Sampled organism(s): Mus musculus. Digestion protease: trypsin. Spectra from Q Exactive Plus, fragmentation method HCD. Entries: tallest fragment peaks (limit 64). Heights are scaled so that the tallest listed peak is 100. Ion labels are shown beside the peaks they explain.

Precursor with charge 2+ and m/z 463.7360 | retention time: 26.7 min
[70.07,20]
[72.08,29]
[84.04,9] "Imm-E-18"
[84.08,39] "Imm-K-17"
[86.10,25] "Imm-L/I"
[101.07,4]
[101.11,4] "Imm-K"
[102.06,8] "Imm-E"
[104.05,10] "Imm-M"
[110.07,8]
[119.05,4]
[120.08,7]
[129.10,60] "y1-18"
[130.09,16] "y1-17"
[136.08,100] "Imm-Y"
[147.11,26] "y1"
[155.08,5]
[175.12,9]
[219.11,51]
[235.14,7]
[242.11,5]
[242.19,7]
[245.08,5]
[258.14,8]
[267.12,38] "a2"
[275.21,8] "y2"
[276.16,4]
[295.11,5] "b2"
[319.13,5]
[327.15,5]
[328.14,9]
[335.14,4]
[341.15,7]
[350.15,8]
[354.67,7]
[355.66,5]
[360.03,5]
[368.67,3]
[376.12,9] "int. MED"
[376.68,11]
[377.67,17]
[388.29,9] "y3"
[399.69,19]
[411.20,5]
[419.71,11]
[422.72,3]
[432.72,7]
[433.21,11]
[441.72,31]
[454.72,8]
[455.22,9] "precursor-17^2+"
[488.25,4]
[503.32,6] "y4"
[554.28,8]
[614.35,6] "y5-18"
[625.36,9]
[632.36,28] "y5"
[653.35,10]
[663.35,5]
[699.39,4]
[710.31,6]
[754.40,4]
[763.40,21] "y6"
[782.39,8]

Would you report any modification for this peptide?
No modification to report.

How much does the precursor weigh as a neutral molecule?
925.457 Da; that is (m/z − 1.00728) times 2.

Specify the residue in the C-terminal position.
Lysine [K].

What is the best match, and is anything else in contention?
- YMEDLKK (prob. 0.99)

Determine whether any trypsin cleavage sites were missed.
1, after K6.

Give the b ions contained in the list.
b2.

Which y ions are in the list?
y1, y2, y3, y4, y5 and y6.